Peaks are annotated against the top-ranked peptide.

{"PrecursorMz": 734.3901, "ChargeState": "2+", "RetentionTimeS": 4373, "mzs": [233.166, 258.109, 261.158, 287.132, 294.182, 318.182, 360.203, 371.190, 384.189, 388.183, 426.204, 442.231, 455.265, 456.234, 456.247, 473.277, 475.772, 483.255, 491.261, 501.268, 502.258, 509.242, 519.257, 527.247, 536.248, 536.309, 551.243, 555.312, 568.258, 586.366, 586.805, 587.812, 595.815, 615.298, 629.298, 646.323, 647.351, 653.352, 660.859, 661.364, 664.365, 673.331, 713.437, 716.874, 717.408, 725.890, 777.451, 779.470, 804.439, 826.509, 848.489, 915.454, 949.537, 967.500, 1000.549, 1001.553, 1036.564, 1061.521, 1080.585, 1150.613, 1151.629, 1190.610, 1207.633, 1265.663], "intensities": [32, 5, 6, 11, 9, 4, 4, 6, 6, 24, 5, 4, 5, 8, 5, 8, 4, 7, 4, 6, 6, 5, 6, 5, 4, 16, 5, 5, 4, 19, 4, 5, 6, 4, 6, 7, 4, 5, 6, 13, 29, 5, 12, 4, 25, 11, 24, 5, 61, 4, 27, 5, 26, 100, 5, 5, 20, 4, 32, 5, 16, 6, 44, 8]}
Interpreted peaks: internal TNA at 287.132 | y3 at 360.203 | b4 at 388.183 | y4 at 473.277 | b5-H2O at 483.255 | b5 at 501.268 | y5 at 586.366 | b6-H2O at 646.323 | y6 at 717.408 | y7 at 804.439 | y8 at 967.500 | y9 at 1080.585 | y10 at 1151.629 | y11 at 1265.663
Suggested sequence: TTNAIYSMLLNAR
Certainty: 99%
Modifications: none
Molecular formula: C63H106N18O20S
Calculated mass: 1466.7551 Da
Precursor error: +7.1 ppm
Share of listed intensity explained: 42%
Bond coverage: 9 of 12
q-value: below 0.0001
Measured neutral mass: 1466.766 Da
Stretches of unproven order: N11-R13

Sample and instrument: Species of origin: Adineta vaga. Experimental condition: material: whole animal soluble protein extract. Proteins were digested with trypsin. Measurements were performed with timsTOF Pro as the instrument.